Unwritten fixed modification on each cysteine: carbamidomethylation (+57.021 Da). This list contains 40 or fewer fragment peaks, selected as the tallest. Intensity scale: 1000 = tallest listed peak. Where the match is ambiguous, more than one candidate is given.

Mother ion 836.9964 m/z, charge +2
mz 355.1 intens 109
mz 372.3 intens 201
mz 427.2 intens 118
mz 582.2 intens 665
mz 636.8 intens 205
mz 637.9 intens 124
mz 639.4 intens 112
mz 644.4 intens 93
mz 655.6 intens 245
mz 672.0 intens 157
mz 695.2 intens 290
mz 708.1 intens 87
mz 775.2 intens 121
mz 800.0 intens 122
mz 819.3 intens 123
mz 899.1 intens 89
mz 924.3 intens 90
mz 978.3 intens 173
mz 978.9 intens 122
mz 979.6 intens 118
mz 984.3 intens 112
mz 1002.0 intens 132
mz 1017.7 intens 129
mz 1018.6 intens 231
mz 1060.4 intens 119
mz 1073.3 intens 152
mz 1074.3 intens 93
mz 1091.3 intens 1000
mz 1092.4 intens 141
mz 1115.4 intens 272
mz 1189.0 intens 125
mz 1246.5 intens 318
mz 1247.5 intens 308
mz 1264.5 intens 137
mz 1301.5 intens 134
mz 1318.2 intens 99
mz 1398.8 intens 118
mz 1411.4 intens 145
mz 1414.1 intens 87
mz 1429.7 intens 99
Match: GVQAAGGNPLIIPIGAPK (highly likely)
Formula: C76H129N21O21
Explained intensity: 49%
Cleavages seen: 6 of 17
Taxon: Trichococcus patagoniensis
What each peak is:
m/z 582.2: y6
m/z 695.2: y7 +I
m/z 1018.6: y10 +PLI
m/z 1246.5: y13 +GGN
m/z 427.2: b5
m/z 978.3: b11
m/z 1091.3: b12 +I
m/z 1301.5: b14 +PI
m/z 1429.7: b16 +GA
m/z 355.1: y4-NH3
m/z 1092.4: b12 isotope
m/z 1247.5: y13 isotope

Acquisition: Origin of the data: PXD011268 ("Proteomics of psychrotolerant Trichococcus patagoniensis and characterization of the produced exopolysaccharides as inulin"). Species sampled: Trichococcus patagoniensis. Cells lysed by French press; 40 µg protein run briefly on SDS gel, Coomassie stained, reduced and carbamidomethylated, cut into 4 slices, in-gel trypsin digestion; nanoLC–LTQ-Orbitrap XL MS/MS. Sample details: strain: DSM 18806T; material: cells; treatment: growth at 30 °C; extract: French press lysate, in-gel tryptic digest; fraction: gel slice d. Protease: trypsin. Ions fragmented via CID. Fragments were measured at unit resolution, so match them within 0.5 m/z.